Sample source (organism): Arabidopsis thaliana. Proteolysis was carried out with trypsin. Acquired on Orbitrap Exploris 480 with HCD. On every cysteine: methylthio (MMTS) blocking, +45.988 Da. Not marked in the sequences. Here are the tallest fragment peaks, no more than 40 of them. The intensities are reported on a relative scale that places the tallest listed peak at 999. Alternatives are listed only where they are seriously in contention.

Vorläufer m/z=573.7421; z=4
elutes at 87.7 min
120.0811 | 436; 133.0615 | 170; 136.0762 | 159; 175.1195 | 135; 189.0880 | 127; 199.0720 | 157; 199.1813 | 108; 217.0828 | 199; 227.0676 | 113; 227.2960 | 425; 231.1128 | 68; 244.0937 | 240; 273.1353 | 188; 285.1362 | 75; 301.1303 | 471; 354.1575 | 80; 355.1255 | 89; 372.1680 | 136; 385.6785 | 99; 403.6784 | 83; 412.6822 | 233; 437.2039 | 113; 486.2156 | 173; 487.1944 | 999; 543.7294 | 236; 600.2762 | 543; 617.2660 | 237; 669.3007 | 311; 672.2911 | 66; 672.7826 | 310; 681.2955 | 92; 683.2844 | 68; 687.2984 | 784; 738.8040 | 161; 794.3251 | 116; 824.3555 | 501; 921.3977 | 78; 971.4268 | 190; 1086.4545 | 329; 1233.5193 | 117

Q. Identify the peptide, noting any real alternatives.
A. HYADISEDQFDFHSYCLR
Confidence: firm, 99%
Other candidates: none

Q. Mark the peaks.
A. 175.12 = y1, 437.20 = y3, 824.36 = y6, 412.68 = y6^2, 971.43 = y7, 486.22 = y7^2, 1086.45 = y8, 543.73 = y8^2, 1233.52 = y9, 617.27 = y9^2, 681.30 = y10^2, 738.80 = y11^2, 301.13 = b2, 372.17 = b3, 487.19 = b4, 600.28 = b5, 403.68 = y6-H2O^2, 672.29 = y10-H2O^2, 672.78 = y10-NH3^2, 354.16 = b3-H2O, 669.30 = b6-H2O, 794.33 = b13-H2O^2, 273.14 = a2, 189.09 = internal SE-CO, 199.07 = internal SE-H2O, 217.08 = internal SE, 244.09 = internal DQ, 285.14 = internal FH, 120.08 = immonium F, 136.08 = immonium Y

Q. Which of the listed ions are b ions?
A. b2, b3, b4 and b5.